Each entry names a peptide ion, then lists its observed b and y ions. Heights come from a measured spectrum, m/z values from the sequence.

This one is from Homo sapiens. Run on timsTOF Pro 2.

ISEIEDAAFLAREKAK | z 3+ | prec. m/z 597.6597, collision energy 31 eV
330.166 / 28 = b3
443.250 / 21 = b4
517.311 / 43 = y9²⁺
552.830 / 34 = y10²⁺
610.343 / 27 = y11²⁺
631.389 / 19 = y5
674.865 / 34 = y12²⁺
702.426 / 19 = y6
731.407 / 33 = y13²⁺
758.357 / 26 = b7
787.415 / 29 = b14²⁺
795.928 / 97 = y14²⁺
815.510 / 18 = y7
822.933 / 45 = b15²⁺
839.444 / 100 = y15²⁺
962.578 / 21 = y8
1033.615 / 24 = y9
1104.652 / 17 = y10
1219.679 / 24 = y11
1348.722 / 22 = y12

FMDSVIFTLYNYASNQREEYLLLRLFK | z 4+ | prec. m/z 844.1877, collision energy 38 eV
279.116 / 39 = b2
394.143 / 36 = b3
481.175 / 83 = b4
580.244 / 51 = b5
676.450 / 45 = y5
693.328 / 45 = b6
740.438 / 88 = y11²⁺
789.535 / 45 = y6
840.396 / 49 = b7
861.489 / 49 = y13²⁺
905.005 / 43 = y14²⁺
940.523 / 73 = y15²⁺
941.444 / 58 = b8
1022.055 / 24 = y16²⁺
1054.528 / 56 = b9
1079.076 / 75 = y17²⁺
1160.608 / 100 = y18²⁺
1194.724 / 26 = y9
1217.150 / 49 = y19²⁺
1267.674 / 52 = y20²⁺
1341.208 / 56 = y21²⁺
1397.750 / 29 = y22²⁺

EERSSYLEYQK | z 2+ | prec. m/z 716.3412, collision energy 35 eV
275.171 / 59 = y2
438.235 / 31 = y3
567.277 / 9 = y4
589.258 / 65 = b5
680.361 / 55 = y5
752.321 / 33 = b6
865.405 / 100 = b7
994.448 / 79 = b8
1017.489 / 28 = y8
1157.511 / 60 = b9
1285.570 / 54 = b10

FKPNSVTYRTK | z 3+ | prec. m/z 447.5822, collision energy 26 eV
248.160 / 42 = y2
276.171 / 50 = b2
334.690 / 19 = y5²⁺
384.224 / 36 = y6²⁺
404.262 / 46 = y3
484.762 / 46 = y8²⁺
487.266 / 27 = b4
533.288 / 100 = y9²⁺
567.325 / 27 = y4
574.298 / 16 = b5
597.336 / 68 = y10²⁺
668.373 / 62 = y5
673.367 / 20 = b6
767.441 / 70 = y6
854.473 / 25 = y7
968.516 / 43 = y8
1065.569 / 20 = y9

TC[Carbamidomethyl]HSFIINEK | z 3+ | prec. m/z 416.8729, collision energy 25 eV
317.126 / 60 = b5²⁺
390.198 / 87 = y3
399.145 / 54 = b3
486.177 / 77 = b4
503.282 / 100 = y4
574.282 / 77 = y9²⁺
616.366 / 30 = y5
633.245 / 42 = b5
746.329 / 43 = b6
763.435 / 37 = y6
850.467 / 31 = y7
859.413 / 22 = b7

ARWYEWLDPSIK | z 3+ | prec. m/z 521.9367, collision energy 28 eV
347.229 / 34 = y3
414.225 / 46 = b3
444.282 / 53 = y4
559.309 / 45 = y5
577.288 / 23 = b4
672.393 / 53 = y6
706.331 / 100 = b5
709.349 / 29 = b11²⁺
858.472 / 38 = y7
892.410 / 62 = b6
987.515 / 25 = y8

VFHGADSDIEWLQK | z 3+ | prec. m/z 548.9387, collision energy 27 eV
287.671 / 13 = y4²⁺
314.148 / 94 = b6²⁺
388.255 / 74 = y3
415.177 / 72 = b8²⁺
512.262 / 56 = b5
574.335 / 100 = y4
627.289 / 49 = b6
685.822 / 51 = b12²⁺
703.377 / 65 = y5
829.348 / 80 = b8
942.432 / 33 = b9
1071.474 / 59 = b10

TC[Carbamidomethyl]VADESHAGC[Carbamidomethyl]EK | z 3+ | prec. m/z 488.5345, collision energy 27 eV
262.086 / 52 = b2
361.154 / 59 = b3
394.671 / 37 = y7²⁺
436.186 / 31 = y3
459.193 / 100 = y8²⁺
493.208 / 59 = y4
516.706 / 89 = y9²⁺
552.225 / 64 = y10²⁺
564.245 / 65 = y5
601.759 / 93 = y11²⁺
681.774 / 71 = y12²⁺
701.304 / 42 = y6
788.336 / 45 = y7
917.378 / 43 = y8
1032.405 / 44 = y9
1103.442 / 55 = y10
1202.511 / 23 = y11

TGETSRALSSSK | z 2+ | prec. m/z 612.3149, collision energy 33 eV
234.145 / 94 = y2
321.177 / 68 = y3
408.209 / 100 = y4
592.330 / 45 = y6
632.300 / 72 = b6
703.337 / 14 = b7
903.453 / 50 = b9
936.511 / 52 = y9
1065.553 / 8 = y10
1077.517 / 69 = b11
1122.575 / 21 = y11

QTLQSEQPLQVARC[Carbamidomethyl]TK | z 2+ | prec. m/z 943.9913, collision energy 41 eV
471.256 / 86 = b4
558.288 / 24 = b5
635.329 / 95 = y5
815.389 / 65 = b7
862.456 / 100 = y7
1072.593 / 55 = y9
1153.585 / 47 = b10

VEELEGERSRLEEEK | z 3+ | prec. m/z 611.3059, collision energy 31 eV
276.155 / 26 = y2
523.783 / 20 = y8²⁺
593.297 / 25 = b10²⁺
600.288 / 16 = b5
616.815 / 28 = y10²⁺
681.336 / 26 = y11²⁺
737.878 / 33 = y12²⁺
778.881 / 68 = b13²⁺
802.400 / 51 = y13²⁺
803.426 / 27 = y6
843.402 / 29 = b14²⁺
866.921 / 100 = y14²⁺

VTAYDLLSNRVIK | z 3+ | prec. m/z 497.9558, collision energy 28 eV
435.224 / 45 = b4
610.854 / 73 = y10²⁺
629.409 / 35 = y5
646.372 / 90 = y11²⁺
696.896 / 34 = y12²⁺
716.441 / 43 = y6
829.525 / 72 = y7
942.609 / 50 = y8
1057.636 / 100 = y9
1133.595 / 33 = b10

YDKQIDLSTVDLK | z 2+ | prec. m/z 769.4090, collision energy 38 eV
260.197 / 97 = y2
375.224 / 56 = y3
407.193 / 63 = b3
474.292 / 61 = y4
535.251 / 70 = b4
575.340 / 54 = y5
648.335 / 65 = b5
662.372 / 61 = y6
763.362 / 93 = b6
775.456 / 81 = y7
876.446 / 36 = b7
890.483 / 89 = y8
963.478 / 56 = b8
1003.567 / 100 = y9
1064.526 / 52 = b9
1131.626 / 72 = y10
1259.721 / 47 = y11
1278.621 / 23 = b11
1391.705 / 34 = b12

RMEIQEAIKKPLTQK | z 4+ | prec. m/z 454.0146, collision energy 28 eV
288.149 / 31 = b2
376.219 / 37 = y3
417.191 / 100 = b3
478.319 / 87 = y8²⁺
486.253 / 41 = b8²⁺
489.303 / 73 = y4
513.837 / 64 = y9²⁺
530.276 / 72 = b4
578.358 / 87 = y10²⁺
586.356 / 93 = y5
658.334 / 74 = b5
714.451 / 49 = y6
787.377 / 59 = b6
842.546 / 40 = y7
858.414 / 39 = b7